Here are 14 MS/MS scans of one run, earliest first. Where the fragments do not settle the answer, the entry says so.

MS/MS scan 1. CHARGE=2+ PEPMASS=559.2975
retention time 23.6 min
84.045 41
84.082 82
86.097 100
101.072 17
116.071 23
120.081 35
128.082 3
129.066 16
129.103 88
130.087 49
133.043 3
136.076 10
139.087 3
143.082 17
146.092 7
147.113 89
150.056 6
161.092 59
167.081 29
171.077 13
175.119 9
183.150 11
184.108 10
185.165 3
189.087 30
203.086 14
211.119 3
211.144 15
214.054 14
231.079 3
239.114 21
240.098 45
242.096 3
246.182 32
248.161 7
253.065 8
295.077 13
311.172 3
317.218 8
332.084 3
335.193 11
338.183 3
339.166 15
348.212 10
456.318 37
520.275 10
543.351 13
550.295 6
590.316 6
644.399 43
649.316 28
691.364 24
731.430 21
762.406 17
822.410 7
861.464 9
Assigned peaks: {"147.11": "y1+ +K", "248.16": "y2+ +T", "335.19": "y3+ +S", "520.28": "y5+ +NA", "649.32": "y6+ +E", "762.41": "y7+ +I", "861.46": "y8+ +V", "129.10": "y1-H2O+", "130.09": "y1-NH3+", "239.11": "b2-H2O+", "240.10": "b2-NH3+", "338.18": "b3-H2O+", "339.17": "b3-NH3+", "101.07": "a1+", "550.30": "p-H2O++", "84.05": "immonium E-H2O", "84.08": "immonium K-NH3", "86.10": "immonium L/I"}
Best candidate: QQVIENASTK (99%)
Mods: none
Mass error: +2.6 ppm
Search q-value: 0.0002

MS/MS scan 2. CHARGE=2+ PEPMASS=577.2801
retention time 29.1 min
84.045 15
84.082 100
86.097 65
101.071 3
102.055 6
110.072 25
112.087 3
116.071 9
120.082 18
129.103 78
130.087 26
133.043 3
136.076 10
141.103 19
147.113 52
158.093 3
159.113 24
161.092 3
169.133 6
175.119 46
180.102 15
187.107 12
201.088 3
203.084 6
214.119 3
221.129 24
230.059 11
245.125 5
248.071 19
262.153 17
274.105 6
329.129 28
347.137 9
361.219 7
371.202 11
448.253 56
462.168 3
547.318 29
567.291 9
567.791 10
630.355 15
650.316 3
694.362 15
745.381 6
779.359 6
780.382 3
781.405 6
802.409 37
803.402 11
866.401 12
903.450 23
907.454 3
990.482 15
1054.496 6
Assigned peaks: {"175.12": "y1+ +R", "262.15": "y2+ +S", "361.22": "y3+ +V", "448.25": "y4+ +S", "547.32": "y5+ +V", "694.36": "y6+ +M(ox)", "866.40": "y8+ +GD", "1054.50": "y10+ +ST", "187.11": "b2+ +VS", "158.09": "y1-NH3+", "245.13": "y2-NH3+", "630.36": "y6-CH4SO+", "745.38": "y7-CH4SO+", "802.41": "y8-CH4SO+", "903.45": "y9-CH4SO+", "990.48": "y10-CH4SO+", "159.11": "a2+", "274.11": "int TGD", "112.09": "immonium R-NH3"}
Best candidate: VSTGDM(ox)VSVSR (99%)
Mods: oxidation on M6
Mass error: +1.0 ppm
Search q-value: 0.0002

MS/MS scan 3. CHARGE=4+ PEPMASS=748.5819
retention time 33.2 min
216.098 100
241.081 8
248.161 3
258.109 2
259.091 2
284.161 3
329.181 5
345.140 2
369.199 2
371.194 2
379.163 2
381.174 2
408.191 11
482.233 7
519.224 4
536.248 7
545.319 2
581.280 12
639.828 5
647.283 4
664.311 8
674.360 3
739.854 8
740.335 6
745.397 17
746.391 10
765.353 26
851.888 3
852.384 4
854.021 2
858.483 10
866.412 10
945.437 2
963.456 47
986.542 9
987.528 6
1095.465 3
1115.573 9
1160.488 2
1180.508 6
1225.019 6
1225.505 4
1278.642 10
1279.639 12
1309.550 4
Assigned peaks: {"248.16": "y2+ +TK", "408.19": "y3+ +C(cam)", "536.25": "y4+ +Q", "664.31": "y5+ +Q", "765.35": "y6+ +T", "866.41": "y7+ +T", "963.46": "y8+ +P", "482.23": "y8++", "1180.51": "y10+ +GC(cam)", "1309.55": "y11+ +E", "851.89": "y14++ +HKQ", "216.10": "b2+ +TN", "329.18": "b3+ +L", "519.22": "y4-NH3+", "647.28": "y5-NH3+", "945.44": "y8-H2O+", "241.08": "int EE-H2O", "258.11": "int QE", "259.09": "int EE", "345.14": "int SQE", "852.38": "y14++ 13C"}
Best candidate: TNLSQEEEETQHKQEGC(cam)PTTQQC(cam)TK (99%)
Mods: carbamidomethylation on C17 and carbamidomethylation on C23
Mass error: +0.1 ppm
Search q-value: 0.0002

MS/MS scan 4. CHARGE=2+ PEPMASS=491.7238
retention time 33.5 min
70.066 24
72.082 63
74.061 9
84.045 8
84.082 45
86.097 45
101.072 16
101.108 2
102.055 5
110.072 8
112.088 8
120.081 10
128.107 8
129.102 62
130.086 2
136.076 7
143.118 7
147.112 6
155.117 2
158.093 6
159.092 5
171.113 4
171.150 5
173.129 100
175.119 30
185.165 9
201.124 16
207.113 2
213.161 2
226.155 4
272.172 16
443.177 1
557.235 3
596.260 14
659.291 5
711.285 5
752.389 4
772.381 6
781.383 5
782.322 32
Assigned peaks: {"175.12": "y1+ +R", "596.26": "y4+ +C(cam)FN", "711.29": "y5+ +D", "782.32": "y6+ +A", "201.12": "b2+ +TV", "158.09": "y1-NH3+", "74.06": "a1+", "173.13": "a2+", "143.12": "int VA-CO", "171.11": "int VA", "72.08": "immonium V", "112.09": "immonium R-NH3", "120.08": "immonium F"}
Best candidate: TVADC(cam)FNR (99%)
Mods: carbamidomethylation on C5
Mass error: -0.8 ppm
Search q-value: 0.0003

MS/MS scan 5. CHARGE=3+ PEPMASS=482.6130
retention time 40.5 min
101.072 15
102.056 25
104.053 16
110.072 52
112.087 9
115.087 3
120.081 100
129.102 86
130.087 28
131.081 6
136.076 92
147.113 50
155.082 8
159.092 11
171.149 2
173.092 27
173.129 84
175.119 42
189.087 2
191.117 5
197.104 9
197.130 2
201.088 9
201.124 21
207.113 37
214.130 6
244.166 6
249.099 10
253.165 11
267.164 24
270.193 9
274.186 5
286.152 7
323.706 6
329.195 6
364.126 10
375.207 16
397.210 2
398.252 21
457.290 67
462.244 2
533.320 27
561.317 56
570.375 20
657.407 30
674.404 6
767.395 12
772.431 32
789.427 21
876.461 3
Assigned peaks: {"147.11": "y1+ +K", "244.17": "y2+ +P", "457.29": "y4+ +GR", "570.38": "y5+ +L", "657.41": "y6+ +S", "772.43": "y7+ +D", "270.19": "b2+ +LR", "398.25": "b3+ +Q", "561.32": "b4+ +Y", "674.40": "b5+ +L", "789.43": "b6+ +D", "876.46": "b7+ +S", "129.10": "y1-H2O+", "130.09": "y1-NH3+", "253.17": "b2-NH3+", "191.12": "b3-NH3++", "329.20": "b5-NH3++", "533.32": "a4+", "173.13": "int SL-CO", "201.12": "int SL", "214.13": "int GR", "101.07": "immonium Q", "112.09": "immonium R-NH3", "136.08": "immonium Y"}
Best candidate: LRQYLDSLGRPK (99%)
Mods: none
Mass error: +1.5 ppm
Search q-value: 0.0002

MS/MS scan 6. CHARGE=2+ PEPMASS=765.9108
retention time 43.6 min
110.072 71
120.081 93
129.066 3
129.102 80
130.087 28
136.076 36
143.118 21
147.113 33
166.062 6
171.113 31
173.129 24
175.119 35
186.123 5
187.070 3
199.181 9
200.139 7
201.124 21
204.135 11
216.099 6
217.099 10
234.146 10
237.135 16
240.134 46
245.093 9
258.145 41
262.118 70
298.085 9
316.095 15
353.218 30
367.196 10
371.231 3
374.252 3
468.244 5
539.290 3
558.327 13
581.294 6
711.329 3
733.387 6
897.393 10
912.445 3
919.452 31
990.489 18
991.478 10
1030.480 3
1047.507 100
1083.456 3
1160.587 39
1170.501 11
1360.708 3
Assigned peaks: {"175.12": "y1+ +R", "374.25": "y3+ +AK", "733.39": "y6+ +TEE", "919.45": "y8+ +GE", "990.49": "y9+ +A", "1047.51": "y10+ +G", "1160.59": "y11+ +L", "1360.71": "y13+ +SL", "171.11": "b2+ +AV", "258.15": "b3+ +S", "371.23": "b4+ +L", "1030.48": "y10-NH3+", "240.13": "b3-H2O+", "353.22": "b4-H2O+", "143.12": "a2+"}
Best candidate: AVSLLGAGETEEAKR (99%)
Mods: none
Mass error: +1.4 ppm
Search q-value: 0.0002

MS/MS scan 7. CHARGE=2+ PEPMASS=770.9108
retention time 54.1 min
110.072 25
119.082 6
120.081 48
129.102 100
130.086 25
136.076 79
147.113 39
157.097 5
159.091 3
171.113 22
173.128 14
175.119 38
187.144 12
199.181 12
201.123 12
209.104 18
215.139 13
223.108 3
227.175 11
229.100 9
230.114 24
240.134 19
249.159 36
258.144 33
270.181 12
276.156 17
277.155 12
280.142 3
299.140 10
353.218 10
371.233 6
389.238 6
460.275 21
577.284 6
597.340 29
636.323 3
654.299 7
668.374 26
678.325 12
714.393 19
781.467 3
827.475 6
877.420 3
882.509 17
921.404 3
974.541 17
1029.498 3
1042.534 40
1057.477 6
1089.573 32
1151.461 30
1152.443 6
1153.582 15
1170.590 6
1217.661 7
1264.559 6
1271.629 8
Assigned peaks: {"147.11": "y1+ +K", "276.16": "y2+ +E", "389.24": "y3+ +L", "460.28": "y4+ +A", "597.34": "y5+ +H", "668.37": "y6+ +A", "781.47": "y7+ +I", "882.51": "y8+ +T", "1042.53": "y9+ +C(cam)", "1170.59": "y10+ +Q", "1271.63": "y11+ +T", "636.32": "y11++", "171.11": "b2+ +LG", "270.18": "b3+ +V", "371.23": "b4+ +T", "129.10": "y1-H2O+", "130.09": "y1-NH3+", "258.14": "y2-H2O+", "1153.58": "y10-NH3+", "577.28": "y10-NH3++", "353.22": "b4-H2O+", "280.14": "int AHA", "110.07": "immonium H"}
Best candidate: LGVTQC(cam)TIAHALEK (99%)
Mods: carbamidomethylation on C6
Mass error: -0.6 ppm
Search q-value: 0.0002

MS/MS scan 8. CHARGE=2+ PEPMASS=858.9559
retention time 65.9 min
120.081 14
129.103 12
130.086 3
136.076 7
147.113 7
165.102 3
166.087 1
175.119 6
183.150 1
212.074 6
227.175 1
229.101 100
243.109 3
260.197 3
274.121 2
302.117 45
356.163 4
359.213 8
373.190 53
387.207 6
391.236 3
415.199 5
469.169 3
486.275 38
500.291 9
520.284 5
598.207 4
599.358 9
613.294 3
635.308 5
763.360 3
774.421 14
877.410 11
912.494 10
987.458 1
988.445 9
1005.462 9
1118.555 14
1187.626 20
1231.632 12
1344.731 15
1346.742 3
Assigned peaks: {"147.11": "y1+ +K", "260.20": "y2+ +I", "274.12": "b2+ +C(cam)L", "373.19": "b3+ +V", "129.10": "y1-H2O+", "130.09": "y1-NH3+", "120.08": "immonium F"}
Best candidate: C(cam)LVGDNFNVVLPEIK (90%)
Mods: carbamidomethylation on C1
Mass error: +3.3 ppm
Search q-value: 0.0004

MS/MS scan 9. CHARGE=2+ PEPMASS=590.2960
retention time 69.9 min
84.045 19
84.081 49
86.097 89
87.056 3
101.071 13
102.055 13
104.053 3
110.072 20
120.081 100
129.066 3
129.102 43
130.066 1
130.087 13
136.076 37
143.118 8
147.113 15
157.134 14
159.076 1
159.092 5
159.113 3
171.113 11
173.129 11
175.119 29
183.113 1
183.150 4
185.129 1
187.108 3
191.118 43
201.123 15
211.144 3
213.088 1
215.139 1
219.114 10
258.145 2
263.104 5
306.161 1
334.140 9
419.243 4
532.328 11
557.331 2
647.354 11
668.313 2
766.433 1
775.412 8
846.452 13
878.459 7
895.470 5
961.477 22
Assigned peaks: {"175.12": "y1+ +R", "306.16": "y2+ +M", "419.24": "y3+ +L", "532.33": "y4+ +L", "647.35": "y5+ +D", "775.41": "y6+ +Q", "846.45": "y7+ +A", "961.48": "y8+ +D", "219.11": "b2+ +AF", "334.14": "b3+ +D", "191.12": "a2+", "263.10": "int FD", "84.05": "immonium Q-NH3", "86.10": "immonium L/I", "101.07": "immonium Q", "104.05": "immonium M", "120.08": "immonium F"}
Best candidate: AFDAQDLLMR (99%)
Mods: none
Mass error: +1.7 ppm
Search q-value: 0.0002

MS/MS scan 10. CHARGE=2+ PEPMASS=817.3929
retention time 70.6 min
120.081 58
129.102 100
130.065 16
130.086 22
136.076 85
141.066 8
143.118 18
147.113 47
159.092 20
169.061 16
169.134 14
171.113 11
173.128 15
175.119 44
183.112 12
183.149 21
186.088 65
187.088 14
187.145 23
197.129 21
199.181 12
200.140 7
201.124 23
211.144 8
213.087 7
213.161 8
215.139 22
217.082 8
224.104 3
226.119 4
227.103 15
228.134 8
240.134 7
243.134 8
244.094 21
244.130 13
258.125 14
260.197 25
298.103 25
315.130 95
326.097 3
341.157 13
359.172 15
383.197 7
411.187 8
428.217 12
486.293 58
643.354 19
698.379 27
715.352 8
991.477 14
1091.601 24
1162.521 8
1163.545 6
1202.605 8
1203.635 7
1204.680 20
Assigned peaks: {"147.11": "y1+ +K", "260.20": "y2+ +L", "486.29": "y4+ +PE", "698.38": "y6+ +PD", "1162.52": "y10+", "258.13": "b2+ +AW", "359.17": "b3+ +T", "129.10": "y1-H2O+", "130.09": "y1-NH3+", "341.16": "b3-H2O+", "136.08": "immonium Y", "159.09": "immonium W"}
Best candidate: AWTIYDGEPDPELK (99%)
Mods: none
Mass error: +2.5 ppm
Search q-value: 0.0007

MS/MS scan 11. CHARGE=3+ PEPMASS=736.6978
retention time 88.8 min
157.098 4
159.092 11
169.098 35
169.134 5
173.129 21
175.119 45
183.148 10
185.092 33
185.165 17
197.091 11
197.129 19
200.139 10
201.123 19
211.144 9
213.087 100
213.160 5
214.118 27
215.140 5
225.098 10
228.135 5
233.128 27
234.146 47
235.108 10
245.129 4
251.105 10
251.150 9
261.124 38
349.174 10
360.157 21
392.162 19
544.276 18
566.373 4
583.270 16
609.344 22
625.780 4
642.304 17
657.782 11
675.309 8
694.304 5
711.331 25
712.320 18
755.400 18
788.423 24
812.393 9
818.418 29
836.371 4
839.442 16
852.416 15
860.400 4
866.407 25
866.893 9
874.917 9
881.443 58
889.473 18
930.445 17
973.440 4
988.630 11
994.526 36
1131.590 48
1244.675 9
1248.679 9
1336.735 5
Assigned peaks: {"234.15": "y2+ +SK", "349.17": "y3+ +D", "583.27": "y5+ +SF", "711.33": "y6+ +Q", "881.44": "y8+ +GI", "994.53": "y9+ +L", "1131.59": "y10+ +H", "1244.68": "y11+ +L", "818.42": "y14++ +PYM", "214.12": "b2+ +VN", "930.45": "b16++", "694.30": "y6-NH3+", "197.09": "b2-NH3+", "360.16": "int PDF", "755.40": "int PYMLHL"}
Best candidate: VNPDFPYMLHLGIQSFDSK (99%)
Mods: none
Mass error: -0.3 ppm
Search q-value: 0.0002

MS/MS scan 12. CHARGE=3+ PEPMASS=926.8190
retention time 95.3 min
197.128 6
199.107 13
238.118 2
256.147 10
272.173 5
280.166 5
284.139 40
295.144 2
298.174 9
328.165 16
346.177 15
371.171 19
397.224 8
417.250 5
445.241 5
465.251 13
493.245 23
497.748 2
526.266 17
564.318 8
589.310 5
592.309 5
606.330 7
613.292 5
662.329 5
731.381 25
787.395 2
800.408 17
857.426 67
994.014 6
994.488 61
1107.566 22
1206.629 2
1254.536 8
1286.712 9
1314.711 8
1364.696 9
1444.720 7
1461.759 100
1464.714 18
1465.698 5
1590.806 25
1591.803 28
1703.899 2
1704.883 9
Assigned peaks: {"272.17": "y2+ +PR", "589.31": "y5+ +GPY", "800.41": "y7+ +PN", "857.43": "y8+ +G", "994.49": "y9+ +H", "497.75": "y9++", "1107.57": "y10+ +I", "1206.63": "y11+ +V", "1364.70": "y13+ +GT", "1461.76": "y14+ +P", "731.38": "y14++", "1590.81": "y15+ +E", "1703.90": "y16+ +I", "994.01": "y18++ +PW", "197.13": "b2+ +VP", "298.17": "b3+ +T", "445.24": "b4+ +F", "592.31": "b5+ +F", "1444.72": "y14-NH3+", "787.40": "y15-NH3++", "280.17": "b3-H2O+", "417.25": "a4+", "564.32": "a5+", "199.11": "int PT", "284.14": "int PW", "295.14": "int FF", "328.17": "int PTF-H2O", "346.18": "int PTF", "371.17": "int SPW", "397.22": "int PWI", "493.25": "int PTFF", "526.27": "int PWIE", "606.33": "int PTFFI", "1591.80": "y15+ 13C"}
Best candidate: VPTFFISPWIEPGTVIHGPNGPYPR (50%); alternatively VPTFFISPWIEPGTVLHGPNGPYPR (50%)
I/L variants: identical fragment masses.

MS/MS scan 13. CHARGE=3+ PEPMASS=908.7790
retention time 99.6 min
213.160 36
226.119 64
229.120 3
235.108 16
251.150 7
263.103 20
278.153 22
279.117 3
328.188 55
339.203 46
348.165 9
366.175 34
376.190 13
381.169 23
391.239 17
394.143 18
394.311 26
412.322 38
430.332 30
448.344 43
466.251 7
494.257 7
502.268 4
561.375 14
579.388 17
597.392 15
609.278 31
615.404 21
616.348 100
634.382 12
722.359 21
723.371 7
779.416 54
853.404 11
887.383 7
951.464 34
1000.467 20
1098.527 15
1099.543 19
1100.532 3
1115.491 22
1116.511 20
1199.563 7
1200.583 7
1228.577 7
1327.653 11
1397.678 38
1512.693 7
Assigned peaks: {"278.15": "y2+ +MK", "391.24": "y3+ +I", "616.35": "y5+ +PQ", "779.42": "y6+ +Y", "951.46": "y8+ +GD", "1098.53": "y9+ +F", "1199.56": "y10+ +T", "1397.68": "y12+ +PT", "1512.69": "y13+ +D", "213.16": "b2+ +VL", "328.19": "b3+ +D", "1099.54": "b9+", "1327.65": "b11+ +LD", "502.27": "y4-NH3+", "339.20": "int PQI", "366.18": "int HLD", "376.19": "int LDF", "381.17": "int GWH", "394.14": "int DFM"}
Best candidate: VLDFMLGWHLDPTTFGDYPQIMK (99%)
Mods: none
Mass error: +0.9 ppm
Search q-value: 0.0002

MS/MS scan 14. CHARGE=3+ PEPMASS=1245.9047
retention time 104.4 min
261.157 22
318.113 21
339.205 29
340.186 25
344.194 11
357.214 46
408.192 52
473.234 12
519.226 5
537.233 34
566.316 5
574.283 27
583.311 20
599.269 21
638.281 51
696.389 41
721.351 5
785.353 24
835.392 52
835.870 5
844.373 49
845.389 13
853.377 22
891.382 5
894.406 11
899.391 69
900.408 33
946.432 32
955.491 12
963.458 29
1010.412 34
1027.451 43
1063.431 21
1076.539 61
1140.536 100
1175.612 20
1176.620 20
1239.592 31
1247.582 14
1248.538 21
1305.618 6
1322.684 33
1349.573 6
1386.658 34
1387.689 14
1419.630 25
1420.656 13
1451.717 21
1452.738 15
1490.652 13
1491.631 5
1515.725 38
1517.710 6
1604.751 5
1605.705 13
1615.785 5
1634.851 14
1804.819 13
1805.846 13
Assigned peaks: {"261.16": "y2+ +NK", "408.19": "y3+ +M(ox)", "537.23": "y4+ +E", "638.28": "y5+ +T", "785.35": "y6+ +F", "899.39": "y7+ +N", "1027.45": "y8+ +Q", "1140.54": "y9+ +L", "1239.59": "y10+ +V", "1386.66": "y11+ +F", "1515.73": "y12+ +E", "357.21": "b3+ +DKL", "583.31": "b5+ +PE", "696.39": "b6+ +I", "955.49": "b9+ +GSD", "1247.58": "b11+ +YE", "1419.63": "b13+ +GD", "1490.65": "b14+ +A", "853.38": "b16++ +NT", "1804.82": "b17+ +V", "344.19": "y3-CH4SO+", "473.23": "y4-CH4SO+", "519.23": "y4-H2O+", "574.28": "y5-CH4SO+", "721.35": "y6-CH4SO+", "835.39": "y7-CH4SO+", "963.46": "y8-CH4SO+", "1010.41": "y8-NH3+", "1076.54": "y9-CH4SO+", "1175.61": "y10-CH4SO+", "1451.72": "y12-CH4SO+", "339.21": "b3-H2O+", "340.19": "b3-NH3+", "844.37": "b16-H2O++", "894.41": "b17-NH3++", "318.11": "int MDA", "599.27": "int PEIGSD", "1176.62": "y10-CH4SO+ 13C"}
Best candidate: DKLPEIGSDYEGDANTVMDAVEFVLQNFTEM(ox)NK (99%)
Mods: oxidation on M31
Mass error: -1.2 ppm
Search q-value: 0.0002

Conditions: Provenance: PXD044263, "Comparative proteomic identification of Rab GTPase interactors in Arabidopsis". Organism(s): Arabidopsis thaliana. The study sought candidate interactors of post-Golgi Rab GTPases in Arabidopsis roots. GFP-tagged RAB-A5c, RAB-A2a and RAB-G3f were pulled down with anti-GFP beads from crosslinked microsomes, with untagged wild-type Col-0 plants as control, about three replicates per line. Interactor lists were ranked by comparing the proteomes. The protease used was trypsin. For these measurements the instrument was Q Exactive.